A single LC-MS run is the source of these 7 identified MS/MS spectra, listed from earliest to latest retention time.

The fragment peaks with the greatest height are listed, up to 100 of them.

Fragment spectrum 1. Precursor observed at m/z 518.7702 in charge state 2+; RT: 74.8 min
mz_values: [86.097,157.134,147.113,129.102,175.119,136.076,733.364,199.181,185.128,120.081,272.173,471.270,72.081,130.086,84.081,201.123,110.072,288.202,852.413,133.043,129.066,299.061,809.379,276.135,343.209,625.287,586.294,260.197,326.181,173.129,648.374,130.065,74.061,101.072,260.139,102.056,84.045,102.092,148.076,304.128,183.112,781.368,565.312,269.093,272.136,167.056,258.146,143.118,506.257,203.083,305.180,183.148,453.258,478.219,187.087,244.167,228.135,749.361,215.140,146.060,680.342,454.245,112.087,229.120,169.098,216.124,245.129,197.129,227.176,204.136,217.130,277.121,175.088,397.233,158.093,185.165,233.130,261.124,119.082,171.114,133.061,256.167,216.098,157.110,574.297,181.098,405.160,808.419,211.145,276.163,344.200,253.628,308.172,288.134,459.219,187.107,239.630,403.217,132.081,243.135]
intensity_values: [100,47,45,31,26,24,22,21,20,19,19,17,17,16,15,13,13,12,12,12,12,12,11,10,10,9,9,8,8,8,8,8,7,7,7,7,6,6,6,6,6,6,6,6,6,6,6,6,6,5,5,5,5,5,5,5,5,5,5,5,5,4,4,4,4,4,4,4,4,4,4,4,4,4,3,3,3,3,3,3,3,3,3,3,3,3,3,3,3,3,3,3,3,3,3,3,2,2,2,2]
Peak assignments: 147.113 [y1 +K] | 478.219 [y4 +SDE] | 625.287 [y5 +F] | 781.368 [y7 +GV] | 852.413 [y8 +A] | 185.128 [b2 +AL] | 256.167 [b3 +A] | 129.102 [y1-H2O] | 130.086 [y1-NH3] | 258.146 [y2-H2O] | 157.134 [a2] | 228.135 [internal AGV] | 72.081 [imm V] | 84.045 [imm E-H2O] | 84.081 [imm K-NH3] | 86.097 [imm L/I] | 102.056 [imm E] | 120.081 [imm F]
Best hit: ALAGVFSDEK
Conf.: almost certain

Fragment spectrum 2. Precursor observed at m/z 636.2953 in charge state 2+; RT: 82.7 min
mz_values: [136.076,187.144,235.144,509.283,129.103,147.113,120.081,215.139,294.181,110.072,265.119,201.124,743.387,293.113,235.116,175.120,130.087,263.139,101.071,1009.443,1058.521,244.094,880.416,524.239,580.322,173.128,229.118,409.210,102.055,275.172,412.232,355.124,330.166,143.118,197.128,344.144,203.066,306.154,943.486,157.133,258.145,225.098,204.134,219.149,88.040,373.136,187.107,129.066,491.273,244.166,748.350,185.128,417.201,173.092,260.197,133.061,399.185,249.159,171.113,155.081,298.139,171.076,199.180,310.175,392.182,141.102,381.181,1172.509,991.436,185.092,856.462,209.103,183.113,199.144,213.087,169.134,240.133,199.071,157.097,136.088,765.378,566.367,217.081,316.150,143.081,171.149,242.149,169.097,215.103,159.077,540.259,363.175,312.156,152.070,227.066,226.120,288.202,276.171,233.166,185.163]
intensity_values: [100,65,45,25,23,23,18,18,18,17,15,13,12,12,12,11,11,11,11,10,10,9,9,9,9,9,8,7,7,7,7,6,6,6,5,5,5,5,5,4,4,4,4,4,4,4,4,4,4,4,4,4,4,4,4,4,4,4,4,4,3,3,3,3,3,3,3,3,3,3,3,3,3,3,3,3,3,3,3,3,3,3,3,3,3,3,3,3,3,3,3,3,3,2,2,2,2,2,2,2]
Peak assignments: 147.113 [y1 +K] | 294.181 [y2 +F] | 409.210 [y3 +D] | 524.239 [y4 +D] | 765.378 [y6 +QL] | 880.416 [y7 +D] | 1009.443 [y8 +E] | 1172.509 [y9 +Y] | 263.139 [b2 +VY] | 392.182 [b3 +E] | 748.350 [b6 +DQL] | 129.103 [y1-H2O] | 130.087 [y1-NH3] | 276.171 [y2-H2O] | 991.436 [y8-H2O] | 235.144 [a2] | 344.144 [internal LDD] | 355.124 [internal EDQ-H2O] | 373.136 [internal EDQ] | 88.040 [imm D] | 101.071 [imm Q] | 102.055 [imm E] | 120.081 [imm F] | 136.076 [imm Y]
Best hit: VYEDQLDDFK
Conf.: almost certain

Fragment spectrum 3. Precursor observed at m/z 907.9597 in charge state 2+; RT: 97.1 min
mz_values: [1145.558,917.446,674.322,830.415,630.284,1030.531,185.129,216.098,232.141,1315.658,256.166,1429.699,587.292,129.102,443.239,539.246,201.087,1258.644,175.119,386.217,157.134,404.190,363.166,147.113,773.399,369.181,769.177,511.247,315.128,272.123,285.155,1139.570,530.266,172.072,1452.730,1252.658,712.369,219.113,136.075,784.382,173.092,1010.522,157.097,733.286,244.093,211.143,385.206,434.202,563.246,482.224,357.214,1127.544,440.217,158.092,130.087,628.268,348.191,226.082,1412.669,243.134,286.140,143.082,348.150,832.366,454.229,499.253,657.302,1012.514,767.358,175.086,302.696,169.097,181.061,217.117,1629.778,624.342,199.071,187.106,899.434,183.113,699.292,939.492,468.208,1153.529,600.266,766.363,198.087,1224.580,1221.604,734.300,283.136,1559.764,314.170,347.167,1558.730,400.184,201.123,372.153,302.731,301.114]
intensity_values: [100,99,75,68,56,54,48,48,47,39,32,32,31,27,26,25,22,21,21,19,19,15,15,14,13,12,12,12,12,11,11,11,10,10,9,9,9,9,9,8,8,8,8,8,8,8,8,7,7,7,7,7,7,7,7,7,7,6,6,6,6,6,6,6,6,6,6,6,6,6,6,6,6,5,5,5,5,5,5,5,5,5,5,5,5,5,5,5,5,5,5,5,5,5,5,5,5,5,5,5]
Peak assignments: 175.119 [y1 +R] | 232.141 [y2 +G] | 386.217 [y4 +PG] | 443.239 [y5 +G] | 530.266 [y6 +S] | 587.292 [y7 +G] | 674.322 [y8 +S] | 773.399 [y9 +V] | 830.415 [y10 +G] | 917.446 [y11 +S] | 1030.531 [y12 +L] | 1145.558 [y13 +D] | 1258.644 [y14 +L] | 1315.658 [y15 +G] | 1429.699 [y16 +N] | 1558.730 [y17 +E] | 1629.778 [y18 +A] | 185.129 [b2 +LA] | 256.166 [b3 +A] | 385.206 [b4 +E] | 499.253 [b5 +N] | 784.382 [b8 +GLD] | 158.092 [y1-NH3] | 657.302 [y8-NH3] | 899.434 [y11-H2O] | 1012.514 [y12-H2O] | 1127.544 [y13-H2O] | 1412.669 [y16-NH3] | 482.224 [b5-NH3] | 539.246 [b6-NH3] | 766.363 [b8-H2O] | 767.358 [b8-NH3] | 157.134 [a2] | 357.214 [a4] | 129.102 [internal GV-CO] | 143.082 [internal AA] | 157.097 [internal GV] | 169.097 [internal VS-H2O] | 172.072 [internal NG] | 173.092 [internal AE-CO] | 183.113 [internal LS-H2O] | 187.106 [internal VS] | 201.087 [internal AE] | 201.123 [internal LS] | 216.098 [internal EN-CO] | 226.082 [internal EN-H2O] | 244.093 [internal EN] | 272.123 [internal AAE] | 285.155 [internal NGL] | 286.140 [internal GLD] | 301.114 [internal ENG] | 315.128 [internal AEN] | 372.153 [internal AENG] | 400.184 [internal NGLD]
Best hit: LAAENGLDLSGVSGSGPGGR with an M+1 precursor
Conf.: highly likely

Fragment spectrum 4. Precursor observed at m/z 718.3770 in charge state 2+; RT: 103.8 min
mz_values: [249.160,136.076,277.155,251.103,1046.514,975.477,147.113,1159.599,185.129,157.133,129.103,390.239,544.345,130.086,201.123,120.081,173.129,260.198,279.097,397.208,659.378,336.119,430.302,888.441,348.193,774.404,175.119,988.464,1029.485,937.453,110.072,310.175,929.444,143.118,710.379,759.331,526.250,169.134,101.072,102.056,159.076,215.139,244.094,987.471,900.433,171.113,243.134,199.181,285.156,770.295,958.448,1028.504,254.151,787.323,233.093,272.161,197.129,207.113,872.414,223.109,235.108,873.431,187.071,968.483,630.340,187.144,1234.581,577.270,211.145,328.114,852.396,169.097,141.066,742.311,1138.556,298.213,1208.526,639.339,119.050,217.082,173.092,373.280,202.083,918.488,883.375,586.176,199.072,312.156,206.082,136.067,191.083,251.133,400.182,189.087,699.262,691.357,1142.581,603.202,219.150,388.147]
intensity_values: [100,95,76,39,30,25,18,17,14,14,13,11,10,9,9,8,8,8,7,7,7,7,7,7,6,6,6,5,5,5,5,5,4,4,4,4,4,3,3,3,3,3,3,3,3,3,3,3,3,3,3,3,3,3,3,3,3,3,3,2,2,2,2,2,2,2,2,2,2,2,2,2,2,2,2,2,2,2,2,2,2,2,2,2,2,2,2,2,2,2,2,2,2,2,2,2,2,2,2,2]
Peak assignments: 147.113 [y1 +K] | 260.198 [y2 +L] | 373.280 [y3 +L] | 430.302 [y4 +G] | 544.345 [y5 +N] | 659.378 [y6 +D] | 774.404 [y7 +D] | 888.441 [y8 +N] | 975.477 [y9 +S] | 1046.514 [y10 +A] | 1159.599 [y11 +L] | 277.155 [b2 +LY] | 390.239 [b3 +L] | 129.103 [y1-H2O] | 130.086 [y1-NH3] | 958.448 [y9-NH3] | 1028.504 [y10-H2O] | 1029.485 [y10-NH3] | 1142.581 [y11-NH3] | 249.160 [a2] | 141.066 [internal AS-H2O] | 143.118 [internal GL-CO] | 157.133 [internal LA-CO] | 159.076 [internal AS] | 171.113 [internal GL] | 185.129 [internal LA] | 202.083 [internal SN] | 254.151 [internal LAS-H2O] | 272.161 [internal LAS] | 285.156 [internal NGL] | 348.193 [internal YLA] | 388.147 [internal ASND] | 400.182 [internal DNGL] | 136.076 [imm Y]
Best hit: LYLASNDDNGLLK
Conf.: almost certain
Looks chimeric with: DYGITREEQDAYAIESYK (3+, m/z 717.67): 279.097 [b2] | 310.175 [y2] | 336.119 [b3] | 397.208 [y3] | 526.250 [y4] | 639.339 [y5] | 873.431 [y7]

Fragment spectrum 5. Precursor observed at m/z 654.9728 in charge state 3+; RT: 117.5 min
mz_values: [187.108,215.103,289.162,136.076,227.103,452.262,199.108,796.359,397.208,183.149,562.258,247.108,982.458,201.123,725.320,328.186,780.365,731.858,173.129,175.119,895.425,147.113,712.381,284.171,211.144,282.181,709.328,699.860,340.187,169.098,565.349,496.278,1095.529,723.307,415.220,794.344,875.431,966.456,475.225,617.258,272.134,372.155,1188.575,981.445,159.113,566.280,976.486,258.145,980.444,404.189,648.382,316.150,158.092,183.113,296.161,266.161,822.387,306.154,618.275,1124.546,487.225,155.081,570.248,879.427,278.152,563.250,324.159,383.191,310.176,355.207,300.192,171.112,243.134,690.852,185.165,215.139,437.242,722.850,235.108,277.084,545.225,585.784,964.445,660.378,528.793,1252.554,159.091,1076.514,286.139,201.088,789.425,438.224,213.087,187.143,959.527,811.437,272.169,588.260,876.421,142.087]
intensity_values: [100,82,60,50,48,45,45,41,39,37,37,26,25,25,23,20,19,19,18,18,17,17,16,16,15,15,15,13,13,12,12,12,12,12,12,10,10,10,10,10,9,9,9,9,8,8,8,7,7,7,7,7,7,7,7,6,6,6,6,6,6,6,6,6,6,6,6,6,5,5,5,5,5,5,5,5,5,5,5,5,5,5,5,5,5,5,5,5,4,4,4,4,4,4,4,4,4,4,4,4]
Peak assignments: 147.113 [y1 +K] | 284.171 [y2 +H] | 355.207 [y3 +A] | 452.262 [y4 +P] | 565.349 [y5 +L] | 712.381 [y6 +M(ox)] | 875.431 [y7 +Y] | 438.224 [y7²⁺] | 976.486 [y8 +T] | 562.258 [y9²⁺ +M(ox)] | 1252.554 [y10 +E] | 731.858 [y12²⁺ +PI] | 372.155 [b3 +(pyro)-QYP] | 266.161 [y2-H2O] | 648.382 [y6-CH4SO] | 1188.575 [y10-CH4SO] | 618.275 [y10-NH3²⁺] | 699.860 [y12-CH4SO²⁺] | 722.850 [y12-H2O²⁺] | 247.108 [a2] | 282.181 [internal LPA] | 306.154 [internal PAH] | 340.187 [internal EPI] | 487.225 [internal PIEM(ox)] | 566.280 [internal PEPIE] | 136.076 [imm Y]
Best hit: (pyro)-QYPEPIEM(ox)TYM(ox)LPAHK
Conf.: almost certain

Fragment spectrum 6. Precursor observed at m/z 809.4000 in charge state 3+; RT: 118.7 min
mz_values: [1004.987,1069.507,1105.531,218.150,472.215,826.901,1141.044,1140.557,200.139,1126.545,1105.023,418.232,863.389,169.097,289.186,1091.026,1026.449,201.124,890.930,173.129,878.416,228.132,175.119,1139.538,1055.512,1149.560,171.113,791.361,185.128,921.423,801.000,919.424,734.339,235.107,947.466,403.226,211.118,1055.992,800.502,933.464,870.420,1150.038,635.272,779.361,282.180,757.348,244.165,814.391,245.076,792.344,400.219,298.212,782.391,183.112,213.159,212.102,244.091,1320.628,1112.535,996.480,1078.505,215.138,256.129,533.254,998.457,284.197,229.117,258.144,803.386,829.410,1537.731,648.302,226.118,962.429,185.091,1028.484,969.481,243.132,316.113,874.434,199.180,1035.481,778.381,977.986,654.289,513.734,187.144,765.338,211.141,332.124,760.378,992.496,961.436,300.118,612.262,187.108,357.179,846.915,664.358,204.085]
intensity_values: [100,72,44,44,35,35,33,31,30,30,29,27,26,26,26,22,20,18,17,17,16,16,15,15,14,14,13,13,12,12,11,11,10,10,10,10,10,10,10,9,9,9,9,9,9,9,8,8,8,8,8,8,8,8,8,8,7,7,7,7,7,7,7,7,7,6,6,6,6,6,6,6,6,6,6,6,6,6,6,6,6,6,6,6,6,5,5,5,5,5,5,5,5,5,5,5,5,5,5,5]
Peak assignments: 218.150 [y2 +AK] | 289.186 [y3 +A] | 418.232 [y4 +E] | 533.254 [y5 +D] | 782.391 [y13²⁺] | 846.915 [y14²⁺ +E] | 977.986 [y16²⁺ +YV] | 472.215 [b4] | 635.272 [b5 +Y] | 734.339 [b6 +V] | 863.389 [b7 +E] | 1026.449 [b8 +Y] | 513.734 [b8²⁺] | 1139.538 [b9 +L] | 826.901 [b13²⁺] | 890.930 [b14²⁺ +Q] | 947.466 [b15²⁺ +I] | 1004.987 [b16²⁺ +D] | 1069.507 [b17²⁺ +E] | 1105.023 [b18²⁺ +A] | 1140.557 [b19²⁺ +A] | 200.139 [y2-H2O] | 201.124 [y2-NH3] | 400.219 [y4-H2O] | 1028.484 [y9-NH3] | 969.481 [y16-NH3²⁺] | 1091.026 [y18-H2O²⁺] | 211.118 [b2-NH3] | 760.378 [b12-H2O²⁺] | 996.480 [b16-NH3²⁺] | 998.457 [a8] | 803.386 [p-H2O³⁺] | 215.138 [internal IE-CO] | 229.117 [internal VE] | 243.132 [internal IE] | 244.091 [internal DQ] | 245.076 [internal ED] | 316.113 [internal DEA] | 357.179 [internal DQI] | 1105.531 [b18²⁺+i]
Best hit: AREDYVEYLIERDQIDEAAK
Conf.: almost certain

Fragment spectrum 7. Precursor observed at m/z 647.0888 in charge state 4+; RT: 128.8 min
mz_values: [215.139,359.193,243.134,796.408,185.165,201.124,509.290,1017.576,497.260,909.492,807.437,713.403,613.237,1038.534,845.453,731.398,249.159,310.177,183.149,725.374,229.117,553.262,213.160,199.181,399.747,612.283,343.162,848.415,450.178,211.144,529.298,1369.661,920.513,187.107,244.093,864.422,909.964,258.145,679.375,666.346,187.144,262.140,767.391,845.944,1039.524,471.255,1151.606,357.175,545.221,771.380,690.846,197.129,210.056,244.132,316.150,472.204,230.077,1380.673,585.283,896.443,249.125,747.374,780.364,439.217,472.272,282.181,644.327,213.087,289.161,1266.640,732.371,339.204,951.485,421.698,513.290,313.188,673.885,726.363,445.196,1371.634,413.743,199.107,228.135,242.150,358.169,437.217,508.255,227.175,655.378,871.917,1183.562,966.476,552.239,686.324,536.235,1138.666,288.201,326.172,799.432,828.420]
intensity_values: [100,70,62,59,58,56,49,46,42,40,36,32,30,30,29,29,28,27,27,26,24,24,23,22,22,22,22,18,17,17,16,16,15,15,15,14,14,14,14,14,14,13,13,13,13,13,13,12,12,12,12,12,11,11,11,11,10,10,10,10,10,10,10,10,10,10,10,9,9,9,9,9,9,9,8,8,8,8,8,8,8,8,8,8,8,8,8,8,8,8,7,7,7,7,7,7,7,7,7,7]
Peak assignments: 310.177 [y2 +YK] | 439.217 [y3 +E] | 553.262 [y4 +N] | 666.346 [y5 +L] | 767.391 [y6 +T] | 896.443 [y7 +E] | 713.403 [b6] | 413.743 [b7²⁺ +I] | 513.290 [b9²⁺ +QA] | 1138.666 [b10 +I] | 673.885 [b12²⁺ +HA] | 731.398 [b13²⁺ +D] | 845.453 [b15²⁺ +LD] | 909.964 [b16²⁺ +E] | 536.235 [y4-NH3] | 871.917 [y15-NH3²⁺] | 951.485 [b17-H2O²⁺]
Best hit: RKLEGEIQAIHADLDETLNEYK
Conf.: highly likely

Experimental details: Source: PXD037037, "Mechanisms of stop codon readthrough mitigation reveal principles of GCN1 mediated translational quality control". The study's record names Caenorhabditis elegans and Homo sapiens. Protein digestion was performed with trypsin. For these measurements the instrument was Q Exactive HF and fragmentation was done by HCD.